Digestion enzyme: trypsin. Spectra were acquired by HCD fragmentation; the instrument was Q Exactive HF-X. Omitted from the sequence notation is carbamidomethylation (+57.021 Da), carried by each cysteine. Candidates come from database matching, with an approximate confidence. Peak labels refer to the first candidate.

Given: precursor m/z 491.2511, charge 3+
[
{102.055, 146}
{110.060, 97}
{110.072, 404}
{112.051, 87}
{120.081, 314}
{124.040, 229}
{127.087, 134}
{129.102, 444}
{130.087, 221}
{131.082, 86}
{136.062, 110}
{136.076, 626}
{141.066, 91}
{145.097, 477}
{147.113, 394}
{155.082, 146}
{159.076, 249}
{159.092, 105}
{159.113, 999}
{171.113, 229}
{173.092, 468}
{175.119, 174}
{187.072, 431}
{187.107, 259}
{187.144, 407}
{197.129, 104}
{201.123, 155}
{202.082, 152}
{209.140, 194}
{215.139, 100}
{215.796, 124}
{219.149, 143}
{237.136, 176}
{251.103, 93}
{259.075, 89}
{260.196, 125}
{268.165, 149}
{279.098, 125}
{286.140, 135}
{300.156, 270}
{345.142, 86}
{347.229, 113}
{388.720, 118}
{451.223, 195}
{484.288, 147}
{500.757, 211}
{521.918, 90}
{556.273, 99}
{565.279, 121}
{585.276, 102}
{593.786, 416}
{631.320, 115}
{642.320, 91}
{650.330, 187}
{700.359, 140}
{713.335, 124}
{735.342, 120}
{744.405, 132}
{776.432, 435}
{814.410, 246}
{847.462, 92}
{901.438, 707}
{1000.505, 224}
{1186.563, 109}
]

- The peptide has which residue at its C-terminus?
  K (lysine).

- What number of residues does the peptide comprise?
  The peptide is 14 residues long.

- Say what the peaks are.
  102.055 imm. E
110.072 imm. H
129.102 y(1)-H2O
130.087 y(1)-NH3
145.097 a(2)
147.113 y(1)
155.082 b(2)-H2O
173.092 b(2)
260.196 y(2)
268.165 b(3)-H2O
286.140 internal-GEV
300.156 internal-LGE
347.229 y(3)
451.223 y(8)²⁺
484.288 y(4)
500.757 y(9)²⁺
556.273 y(10)-H2O²⁺
565.279 y(10)²⁺
585.276 y(11)-NH3²⁺
593.786 y(11)²⁺
650.330 y(12)²⁺
700.359 y(6)
814.410 y(7)
901.438 y(8)
1000.505 y(9)
1186.563 y(11)

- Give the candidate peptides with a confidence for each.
  1. ATLGEVSNSEHSLK, 0.99